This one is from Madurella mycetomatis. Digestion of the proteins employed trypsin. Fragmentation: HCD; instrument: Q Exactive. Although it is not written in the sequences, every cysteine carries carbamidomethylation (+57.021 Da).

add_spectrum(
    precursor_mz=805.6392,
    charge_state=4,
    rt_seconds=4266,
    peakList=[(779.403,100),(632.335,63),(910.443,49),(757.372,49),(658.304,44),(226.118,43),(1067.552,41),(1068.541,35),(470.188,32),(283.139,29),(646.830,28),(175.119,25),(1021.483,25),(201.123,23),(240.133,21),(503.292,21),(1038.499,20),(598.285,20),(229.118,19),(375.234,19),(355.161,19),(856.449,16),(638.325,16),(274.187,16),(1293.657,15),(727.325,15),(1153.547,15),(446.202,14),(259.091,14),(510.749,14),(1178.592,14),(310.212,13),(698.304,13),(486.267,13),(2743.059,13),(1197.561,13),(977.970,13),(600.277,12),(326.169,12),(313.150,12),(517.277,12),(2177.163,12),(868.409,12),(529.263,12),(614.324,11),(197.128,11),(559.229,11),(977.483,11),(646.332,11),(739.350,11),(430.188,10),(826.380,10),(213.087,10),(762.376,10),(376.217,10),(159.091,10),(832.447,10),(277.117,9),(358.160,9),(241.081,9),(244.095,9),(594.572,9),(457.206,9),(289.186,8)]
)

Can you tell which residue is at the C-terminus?
R = arginine.

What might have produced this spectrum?
GEKDEVVVEEIEKPQEDIDQMFEQTVR
Estimated probability: 99%

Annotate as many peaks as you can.
m/z 175.119: y1
m/z 201.123: internal-TV
m/z 226.118: internal-PQ
m/z 229.118: internal-EV
m/z 241.081: internal-EE-H2O
m/z 259.091: internal-EE
m/z 274.187: y2
m/z 277.117: internal-FE
m/z 355.161: internal-PQE
m/z 358.160: internal-VEE
m/z 375.234: y3
m/z 430.188: b4
m/z 470.188: internal-PQED
m/z 486.267: y4-NH3
m/z 503.292: y4
m/z 510.749: y8-H2O^2
m/z 559.229: b5
m/z 614.324: y5-H2O
m/z 632.335: y5
m/z 658.304: b6
m/z 757.372: b7
m/z 762.376: y6-NH3
m/z 779.403: y6
m/z 910.443: y7
m/z 1021.483: y8-NH3
m/z 1038.499: y8

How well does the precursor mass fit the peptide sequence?
Calculated m/z 805.6395 implies an error of -0.4 ppm.

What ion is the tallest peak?
The ion observed at m/z 779.403 is y6. It represents the last 6 residues (FEQTVR), charge 1+.

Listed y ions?
y1, y2, y3, y4, y5, y6, y7 and y8.